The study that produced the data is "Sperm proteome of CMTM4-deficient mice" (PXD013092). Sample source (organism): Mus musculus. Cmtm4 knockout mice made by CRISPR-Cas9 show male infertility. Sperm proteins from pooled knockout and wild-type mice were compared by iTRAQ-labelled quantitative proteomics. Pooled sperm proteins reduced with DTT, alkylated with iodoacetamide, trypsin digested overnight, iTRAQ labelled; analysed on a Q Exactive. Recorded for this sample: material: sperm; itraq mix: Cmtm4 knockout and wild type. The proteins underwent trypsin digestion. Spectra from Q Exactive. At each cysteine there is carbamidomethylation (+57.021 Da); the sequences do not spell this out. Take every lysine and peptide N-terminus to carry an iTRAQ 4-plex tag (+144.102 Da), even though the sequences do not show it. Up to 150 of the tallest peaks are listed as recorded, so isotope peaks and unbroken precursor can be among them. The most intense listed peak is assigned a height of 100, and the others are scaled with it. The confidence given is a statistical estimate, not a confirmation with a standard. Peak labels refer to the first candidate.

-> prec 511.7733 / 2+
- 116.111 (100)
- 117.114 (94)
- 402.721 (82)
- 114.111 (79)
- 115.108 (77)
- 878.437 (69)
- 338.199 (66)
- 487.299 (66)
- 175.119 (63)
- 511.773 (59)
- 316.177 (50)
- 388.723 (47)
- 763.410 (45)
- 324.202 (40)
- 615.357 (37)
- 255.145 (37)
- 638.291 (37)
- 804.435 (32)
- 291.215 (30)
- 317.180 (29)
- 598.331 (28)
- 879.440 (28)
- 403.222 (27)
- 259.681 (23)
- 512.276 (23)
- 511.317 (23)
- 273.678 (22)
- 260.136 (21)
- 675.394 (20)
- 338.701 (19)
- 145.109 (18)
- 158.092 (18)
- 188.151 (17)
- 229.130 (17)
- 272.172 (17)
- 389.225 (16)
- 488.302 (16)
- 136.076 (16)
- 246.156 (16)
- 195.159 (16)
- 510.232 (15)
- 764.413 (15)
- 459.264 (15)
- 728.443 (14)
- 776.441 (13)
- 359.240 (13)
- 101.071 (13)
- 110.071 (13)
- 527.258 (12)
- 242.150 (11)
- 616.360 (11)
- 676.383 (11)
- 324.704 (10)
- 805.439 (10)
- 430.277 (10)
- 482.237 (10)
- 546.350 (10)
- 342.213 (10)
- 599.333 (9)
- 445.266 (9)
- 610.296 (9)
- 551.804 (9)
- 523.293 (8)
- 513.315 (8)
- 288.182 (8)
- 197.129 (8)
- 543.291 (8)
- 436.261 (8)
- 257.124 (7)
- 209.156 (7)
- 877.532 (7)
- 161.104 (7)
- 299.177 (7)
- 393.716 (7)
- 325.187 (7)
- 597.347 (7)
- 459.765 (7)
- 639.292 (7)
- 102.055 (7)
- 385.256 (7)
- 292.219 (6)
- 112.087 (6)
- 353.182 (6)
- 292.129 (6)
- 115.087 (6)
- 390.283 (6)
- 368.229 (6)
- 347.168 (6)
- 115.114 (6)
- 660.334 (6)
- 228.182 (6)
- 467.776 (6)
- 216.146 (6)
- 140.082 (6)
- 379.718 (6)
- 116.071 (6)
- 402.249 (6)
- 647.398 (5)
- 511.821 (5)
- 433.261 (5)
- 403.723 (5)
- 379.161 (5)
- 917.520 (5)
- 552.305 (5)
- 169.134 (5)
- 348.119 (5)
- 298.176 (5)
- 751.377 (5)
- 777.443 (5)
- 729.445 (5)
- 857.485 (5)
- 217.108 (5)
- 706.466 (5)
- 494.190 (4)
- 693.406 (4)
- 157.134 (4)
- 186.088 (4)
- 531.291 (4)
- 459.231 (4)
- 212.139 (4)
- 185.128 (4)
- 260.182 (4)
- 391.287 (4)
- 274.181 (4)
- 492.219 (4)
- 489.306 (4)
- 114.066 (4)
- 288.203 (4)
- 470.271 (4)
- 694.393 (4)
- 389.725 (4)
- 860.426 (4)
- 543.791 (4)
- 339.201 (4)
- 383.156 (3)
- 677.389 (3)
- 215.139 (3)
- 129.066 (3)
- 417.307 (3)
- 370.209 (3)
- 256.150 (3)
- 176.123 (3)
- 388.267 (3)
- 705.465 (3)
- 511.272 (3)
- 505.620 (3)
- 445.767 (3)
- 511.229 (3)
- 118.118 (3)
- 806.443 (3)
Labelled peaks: y1 = 175.119, y2 = 272.172, y3 = 385.256, y5 = 676.383, y6 = 763.410, b1 = 260.136, b2 = 347.168, b4 = 638.291, b5 = 751.377, y1-NH3 = 158.092, y2-NH3 = 255.145, y3-NH3 = 368.229, b3-H2O = 492.219, a3 = 482.237, a4 = 610.296, precursor²⁺ = 511.773, int. QLP = 339.201, int. SYQ = 379.161, imm(Q) = 101.071, imm(R-NH3) = 112.087, imm(Y) = 136.076, whole tag = 145.109, reporter ion = 114.111, reporter ion = 115.108, reporter ion = 115.114, reporter ion = 116.111, reporter ion = 117.114, reporter ion 13C = 118.118, y1 13C = 176.123, y2-NH3 13C = 256.150, precursor²⁺ 13C = 512.276, b4 13C = 639.292, y5 13C = 677.389, y6 13C = 764.413
Best candidate: DSYQLPR (strong)
Chemical formula: C42[13C]3H71N12[15N]O14; Monoisotopic mass: 1021.5314 Da; Bonds covered: 5 of 6; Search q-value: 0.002; Protein match: Sperm-associated antigen 8 (Spag8, Q3V0Q6); Protein positions: 318-324; Order not shown by the fragments: Y3-Q4